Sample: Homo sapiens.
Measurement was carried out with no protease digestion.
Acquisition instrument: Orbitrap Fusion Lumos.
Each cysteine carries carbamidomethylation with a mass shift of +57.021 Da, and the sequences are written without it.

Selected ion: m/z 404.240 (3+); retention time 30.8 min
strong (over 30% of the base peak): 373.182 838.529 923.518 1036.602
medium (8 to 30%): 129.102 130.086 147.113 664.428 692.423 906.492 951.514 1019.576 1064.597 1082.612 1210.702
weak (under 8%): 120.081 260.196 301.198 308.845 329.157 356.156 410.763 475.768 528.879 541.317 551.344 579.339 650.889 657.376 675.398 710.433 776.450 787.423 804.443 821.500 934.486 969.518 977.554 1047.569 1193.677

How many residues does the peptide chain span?
9 amino acid residues.

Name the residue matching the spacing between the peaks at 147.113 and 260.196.
With a residue mass of 113.084, leucine or isoleucine (L/I) matches the gap of 113.083.

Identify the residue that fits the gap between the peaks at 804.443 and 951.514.
Spacing 147.071 -> phenylalanine (F), residue mass 147.068.

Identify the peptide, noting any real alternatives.
1) RTDKRFFLK (secure)

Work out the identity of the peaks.
147.113 (y1 +K), 260.196 (y2 +L), 710.433 (y5 +RFF), 838.529 (y6 +K), 373.182 (b3 +RTD), 657.376 (b5 +KR), 804.443 (b6 +F), 951.514 (b7 +F), 1064.597 (b8 +L), 129.102 (y1-H2O), 130.086 (y1-NH3), 821.500 (y6-NH3), 356.156 (b3-NH3), 787.423 (b6-NH3), 934.486 (b7-NH3), 1047.569 (b8-NH3), 776.450 (a6), 923.518 (a7), 1036.602 (a8), 1210.702 (prec), 579.339 (int. KRFF), 120.081 (imm. F)